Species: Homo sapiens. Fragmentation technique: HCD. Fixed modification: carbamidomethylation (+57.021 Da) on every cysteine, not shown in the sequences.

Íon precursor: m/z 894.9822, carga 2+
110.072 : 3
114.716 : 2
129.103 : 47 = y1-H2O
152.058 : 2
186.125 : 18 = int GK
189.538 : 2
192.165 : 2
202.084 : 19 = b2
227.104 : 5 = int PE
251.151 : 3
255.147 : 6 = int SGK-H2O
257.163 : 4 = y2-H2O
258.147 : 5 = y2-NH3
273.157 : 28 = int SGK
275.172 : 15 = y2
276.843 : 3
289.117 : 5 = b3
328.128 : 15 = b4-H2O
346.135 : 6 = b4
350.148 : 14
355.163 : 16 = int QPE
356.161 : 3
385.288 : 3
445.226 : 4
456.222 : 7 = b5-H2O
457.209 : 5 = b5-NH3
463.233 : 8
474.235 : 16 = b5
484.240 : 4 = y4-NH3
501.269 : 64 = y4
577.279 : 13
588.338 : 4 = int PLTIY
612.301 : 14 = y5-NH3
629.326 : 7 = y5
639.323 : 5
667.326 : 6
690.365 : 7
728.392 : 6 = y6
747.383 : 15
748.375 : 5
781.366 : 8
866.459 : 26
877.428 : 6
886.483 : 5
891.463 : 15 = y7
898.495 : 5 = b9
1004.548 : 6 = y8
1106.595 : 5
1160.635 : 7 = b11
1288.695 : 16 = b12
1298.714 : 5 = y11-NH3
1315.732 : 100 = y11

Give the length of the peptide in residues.
Peptide length = 16 residues.

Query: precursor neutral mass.
In daltons, 1787.950, from (m/z − 1.00728) × 2.

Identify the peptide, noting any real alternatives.
  SNSGKPLTIYVQPEQK (secure, 99%)

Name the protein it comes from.
Glutamyl aminopeptidase (ENPEP, Q07075), residues 301 to 316.

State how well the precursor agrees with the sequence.
The theoretical value, m/z 894.9782, yields a relative error of +4.5 ppm.

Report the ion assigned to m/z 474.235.
The ion b5 accounts for m/z 474.235: the first 5 residues (SNSGK), charge 1+.